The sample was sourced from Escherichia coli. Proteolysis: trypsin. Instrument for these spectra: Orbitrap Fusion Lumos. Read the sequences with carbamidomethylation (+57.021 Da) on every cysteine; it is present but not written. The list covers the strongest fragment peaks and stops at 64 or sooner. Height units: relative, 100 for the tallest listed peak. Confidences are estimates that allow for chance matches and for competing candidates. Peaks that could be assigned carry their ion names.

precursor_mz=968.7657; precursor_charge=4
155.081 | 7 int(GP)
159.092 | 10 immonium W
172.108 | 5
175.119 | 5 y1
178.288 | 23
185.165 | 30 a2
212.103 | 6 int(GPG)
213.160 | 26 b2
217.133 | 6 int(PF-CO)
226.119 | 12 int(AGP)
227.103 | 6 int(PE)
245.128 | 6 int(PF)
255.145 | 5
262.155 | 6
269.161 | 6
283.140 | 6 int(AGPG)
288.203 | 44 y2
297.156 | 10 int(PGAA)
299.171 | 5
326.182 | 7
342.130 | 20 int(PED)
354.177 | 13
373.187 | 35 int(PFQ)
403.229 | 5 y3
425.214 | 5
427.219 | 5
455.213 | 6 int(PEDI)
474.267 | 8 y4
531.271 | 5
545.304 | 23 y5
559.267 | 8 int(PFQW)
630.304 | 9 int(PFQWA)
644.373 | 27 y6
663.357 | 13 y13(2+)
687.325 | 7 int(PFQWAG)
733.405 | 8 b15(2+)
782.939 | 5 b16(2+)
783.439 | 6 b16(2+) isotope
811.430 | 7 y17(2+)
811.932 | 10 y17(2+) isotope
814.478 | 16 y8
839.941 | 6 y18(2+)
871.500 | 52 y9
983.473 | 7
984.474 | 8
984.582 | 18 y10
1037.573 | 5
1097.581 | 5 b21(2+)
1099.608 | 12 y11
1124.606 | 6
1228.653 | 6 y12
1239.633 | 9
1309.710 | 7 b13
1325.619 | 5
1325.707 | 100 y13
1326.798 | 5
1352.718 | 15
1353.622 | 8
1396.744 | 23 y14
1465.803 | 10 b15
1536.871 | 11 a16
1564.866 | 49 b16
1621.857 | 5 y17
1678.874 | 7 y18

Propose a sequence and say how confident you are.
IVIDSGVDSGRPIGVVPFQWAGPGAAPEDIGGIVAADLR
Probability correct: 99%
Next best: none

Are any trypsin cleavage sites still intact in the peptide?
It has none.

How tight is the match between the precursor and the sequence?
A theoretical m/z of 968.7640 puts the error at +1.8 ppm.

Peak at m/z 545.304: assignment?
The ion observed at m/z 545.304 is y5. It represents the last 5 residues (AADLR), charge 1+.

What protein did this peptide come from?
Tol-Pal system protein TolB (tolB, P0A857), residues 25 to 63.